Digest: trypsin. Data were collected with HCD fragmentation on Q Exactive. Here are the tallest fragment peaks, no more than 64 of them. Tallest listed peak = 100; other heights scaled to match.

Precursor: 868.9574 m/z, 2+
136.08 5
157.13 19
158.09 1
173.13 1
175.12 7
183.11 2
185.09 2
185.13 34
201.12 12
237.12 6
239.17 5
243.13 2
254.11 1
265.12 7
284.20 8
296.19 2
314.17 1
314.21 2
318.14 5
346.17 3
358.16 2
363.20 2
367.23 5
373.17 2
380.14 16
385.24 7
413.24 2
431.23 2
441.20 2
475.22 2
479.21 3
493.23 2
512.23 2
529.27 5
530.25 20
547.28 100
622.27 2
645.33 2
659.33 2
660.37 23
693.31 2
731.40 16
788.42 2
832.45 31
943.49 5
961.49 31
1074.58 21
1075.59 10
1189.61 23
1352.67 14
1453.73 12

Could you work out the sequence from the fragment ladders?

Taking the precursor at m/z 868.9574 with its charge of 2+, we get a neutral mass of 1735.900 Da.

Starting from water plus a proton (19.018), the y series reads from the C-terminus:
y1 175.12: +156.10 = R
y3 363.20: +188.08 = a gap (could be G + M, or S + T, in either order)
y5 547.28: +184.08 = a gap (could be P + S, in either order)
y6 660.37: +113.09 = L/I
y7 731.40: +71.03 = A
y8 832.45: +101.05 = T
y9 961.49: +129.04 = E
y10 1074.58: +113.09 = L/I
y11 1189.61: +115.03 = D
y12 1352.67: +163.06 = Y
Last y ion to MH+: 384.24 = unidentified residues

The b series goes from the N-terminus, and its starting value is a proton (1.007):
b2 185.13: +184.12 = a gap (could be A + L/I, in either order)
b3 284.20: +99.07 = V
b4 385.24: +101.04 = T

These steps get as far as [gap 184.12]VTYDLETAL[gap 184.08][gap 188.08]R, leaving the gaps open. Mass does not tell L from I, so L stands for either.

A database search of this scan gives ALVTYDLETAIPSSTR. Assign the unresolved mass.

AL accounts for the 184.12 gap (calc. 184.121).
PS accounts for the 184.08 gap (calc. 184.085).
ST accounts for the 188.08 gap (calc. 188.080).
The peptide's calculated mass is 1735.899 Da.

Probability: 0.99
Peak labels: 136.08 imm Y; 157.13 a_2+; 158.09 y_1-NH3+; 173.13 internal VT-CO; 175.12 y_1+; 183.11 internal VT-H2O; 185.09 internal PS; 185.13 b_2+; 201.12 internal VT; 237.12 internal TY-CO; 243.13 internal LE; 265.12 internal TY; 284.20 b_3+; 296.19 internal LVT-H2O; 314.21 internal LVT; 346.17 y_3-NH3+; 358.16 internal DLE; 363.20 y_3+; 367.23 b_4-H2O+; 373.17 internal PSST; 380.14 internal TYD; 385.24 b_4+; 479.21 internal VTYD; 493.23 internal TYDL; 529.27 y_5-H2O+; 530.25 y_5-NH3+; 547.28 y_5+; 645.33 b_6-H2O+; 660.37 y_6+; 731.40 y_7+; 832.45 y_8+; 943.49 y_9-H2O+; 961.49 y_9+; 1074.58 y_10+; 1189.61 y_11+; 1352.67 y_12+